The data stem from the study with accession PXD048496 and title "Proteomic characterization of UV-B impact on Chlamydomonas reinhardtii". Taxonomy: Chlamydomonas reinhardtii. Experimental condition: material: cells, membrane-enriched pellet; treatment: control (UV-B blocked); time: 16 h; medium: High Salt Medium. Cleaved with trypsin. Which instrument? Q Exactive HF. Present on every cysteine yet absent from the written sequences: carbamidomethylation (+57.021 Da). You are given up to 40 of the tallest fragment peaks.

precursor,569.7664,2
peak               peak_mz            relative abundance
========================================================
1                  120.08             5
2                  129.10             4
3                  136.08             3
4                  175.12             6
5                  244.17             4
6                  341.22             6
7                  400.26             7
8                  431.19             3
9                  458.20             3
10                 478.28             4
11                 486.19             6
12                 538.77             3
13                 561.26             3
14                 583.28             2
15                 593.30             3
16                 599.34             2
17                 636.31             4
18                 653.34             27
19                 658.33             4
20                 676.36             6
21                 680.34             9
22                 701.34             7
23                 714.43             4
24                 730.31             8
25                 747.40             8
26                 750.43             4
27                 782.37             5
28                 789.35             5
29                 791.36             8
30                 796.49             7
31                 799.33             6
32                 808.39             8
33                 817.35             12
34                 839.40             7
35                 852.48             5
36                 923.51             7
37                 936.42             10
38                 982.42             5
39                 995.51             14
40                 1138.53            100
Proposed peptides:
  [Formyl]-DRGEPFSFR [75%]
Observed mass: 1137.518 Da
Fragment annotation: 120.08 = imm(F); 175.12 = y1; 458.20 = a4; 486.19 = b4; 561.26 = precursor-NH3^2+; 636.31 = y5-NH3; 653.34 = y5; 730.31 = b6; 782.37 = y6; 799.33 = b7-H2O; 817.35 = b7; 839.40 = y7; 995.51 = y8; 1138.53 = precursor